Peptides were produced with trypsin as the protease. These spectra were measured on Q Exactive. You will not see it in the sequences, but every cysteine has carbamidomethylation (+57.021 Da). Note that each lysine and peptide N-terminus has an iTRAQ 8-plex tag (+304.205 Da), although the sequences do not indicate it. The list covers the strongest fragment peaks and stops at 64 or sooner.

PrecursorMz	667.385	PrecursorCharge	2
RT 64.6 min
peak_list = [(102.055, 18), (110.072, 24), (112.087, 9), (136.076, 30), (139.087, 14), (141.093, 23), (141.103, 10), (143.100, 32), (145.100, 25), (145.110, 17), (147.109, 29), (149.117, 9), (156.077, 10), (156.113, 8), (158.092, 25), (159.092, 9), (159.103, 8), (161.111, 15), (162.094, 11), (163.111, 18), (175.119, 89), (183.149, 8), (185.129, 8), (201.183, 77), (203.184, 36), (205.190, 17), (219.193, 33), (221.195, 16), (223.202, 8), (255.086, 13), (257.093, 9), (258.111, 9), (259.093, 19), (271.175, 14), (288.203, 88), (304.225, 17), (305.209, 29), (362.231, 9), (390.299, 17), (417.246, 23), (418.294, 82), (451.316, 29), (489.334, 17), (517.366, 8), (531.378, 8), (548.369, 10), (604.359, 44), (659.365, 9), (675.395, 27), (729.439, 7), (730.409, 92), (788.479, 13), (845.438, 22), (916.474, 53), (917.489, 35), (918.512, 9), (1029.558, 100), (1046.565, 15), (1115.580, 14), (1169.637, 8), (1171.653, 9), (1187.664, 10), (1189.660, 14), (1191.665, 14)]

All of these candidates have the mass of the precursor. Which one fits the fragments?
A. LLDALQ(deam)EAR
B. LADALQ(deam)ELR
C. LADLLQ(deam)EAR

B
Matching b and y ions: 4 for A, 13 for B and 7 for C.

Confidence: high
Matched peaks: 175.119 is y1; 288.203 is y2; 417.246 is y3; 659.365 is y5; 730.409 is y6; 845.438 is y7; 916.474 is y8; 418.294 is b1; 489.334 is b2; 604.359 is b3; 675.395 is b4; 788.479 is b5; 1046.565 is b7; 158.092 is y1-NH3; 271.175 is y2-NH3; 390.299 is a1; 185.129 is AL internal; 258.111 is ADA internal; 259.093 is Q(deam)E internal; 102.055 is imm. E; 112.087 is imm. R-NH3